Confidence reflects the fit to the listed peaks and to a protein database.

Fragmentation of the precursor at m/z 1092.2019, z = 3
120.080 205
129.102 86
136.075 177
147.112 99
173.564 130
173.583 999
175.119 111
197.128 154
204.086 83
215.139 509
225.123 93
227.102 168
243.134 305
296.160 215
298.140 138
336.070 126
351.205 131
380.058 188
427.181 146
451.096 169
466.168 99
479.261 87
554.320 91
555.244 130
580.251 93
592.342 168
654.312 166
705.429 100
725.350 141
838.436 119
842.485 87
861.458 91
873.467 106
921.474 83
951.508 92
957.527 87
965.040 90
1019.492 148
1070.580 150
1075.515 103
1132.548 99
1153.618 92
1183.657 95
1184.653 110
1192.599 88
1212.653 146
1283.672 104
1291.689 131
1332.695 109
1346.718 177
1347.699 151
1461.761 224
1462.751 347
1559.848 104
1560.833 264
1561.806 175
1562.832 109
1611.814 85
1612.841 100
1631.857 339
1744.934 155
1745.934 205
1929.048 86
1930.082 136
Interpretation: ELAC(mmts)DDPEAEQVALLAVDYLNNHLLQGFK
How sure: 99%
Other possibilities: none close
Theoretical neutral mass: 3273.5686 Da
Precursor mass error: +4.7 ppm
Matched intensity: 53%
Bond coverage: 16 of 28
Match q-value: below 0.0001
Protein's organism: Mus musculus
Residues the ladder does not order: E1-L2, A3-D6, P7-V12, A13-L14, G27-F28
Interpreted peaks:
120.080 205 immonium F
129.102 86 y1-H2O
136.075 177 immonium Y
147.112 99 y1
173.564 130 ?
173.583 999 ?
175.119 111 ?
197.128 154 ?
204.086 83 ?
215.139 509 a2
225.123 93 b2-H2O
227.102 168 ?
243.134 305 b2
296.160 215 b3-H2O
298.140 138 PEA internal
336.070 126 AC(mmts)D internal
351.205 131 y3
380.058 188 C(mmts)DD internal
427.181 146 PEAE internal
451.096 169 AC(mmts)DD internal
466.168 99 ?
479.261 87 y4
554.320 91 ?
555.244 130 PEAEQ internal
580.251 93 ?
592.342 168 y5
654.312 166 PEAEQV internal
705.429 100 y6
725.350 141 ?
838.436 119 ?
842.485 87 y7
861.458 91 ?
873.467 106 ?
921.474 83 ?
951.508 92 ?
957.527 87 ?
965.040 90 y17²⁺
1019.492 148 ?
1070.580 150 y9
1075.515 103 ?
1132.548 99 ?
1153.618 92 ?
1183.657 95 y10
1184.653 110 y10 iso1
1192.599 88 ?
1212.653 146 ?
1283.672 104 ?
1291.689 131 y23²⁺
1332.695 109 ?
1346.718 177 y11
1347.699 151 ?
1461.761 224 y12
1462.751 347 ?
1559.848 104 ?
1560.833 264 y13
1561.806 175 ?
1562.832 109 ?
1611.814 85 ?
1612.841 100 ?
1631.857 339 y14
1744.934 155 y15
1745.934 205 y15 iso1
1929.048 86 y17
1930.082 136 ?

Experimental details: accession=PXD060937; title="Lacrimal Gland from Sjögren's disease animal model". Sampled organism(s): Mus musculus. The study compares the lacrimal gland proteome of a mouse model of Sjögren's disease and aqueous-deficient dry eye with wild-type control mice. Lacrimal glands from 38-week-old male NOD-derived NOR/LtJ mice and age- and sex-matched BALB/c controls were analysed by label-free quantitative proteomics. Lacrimal glands lysed in 8 M urea buffer, sonicated; 200 µg protein digested with trypsin/Lys-C on S-Trap; nanoLC (C18, 120 min gradient) on Orbitrap Fusion, DDA top-20 HCD, label-free quantitation. The sample: material: lacrimal gland; strain: NOR/LtJ (NOD-derived); health: Sjögren's disease model (dry eye); time: 38 weeks of age; extract: urea lysate, S-Trap tryptic digest. The peptides come from proteins digested with trypsin. Instrument: Orbitrap Fusion ETD, HCD.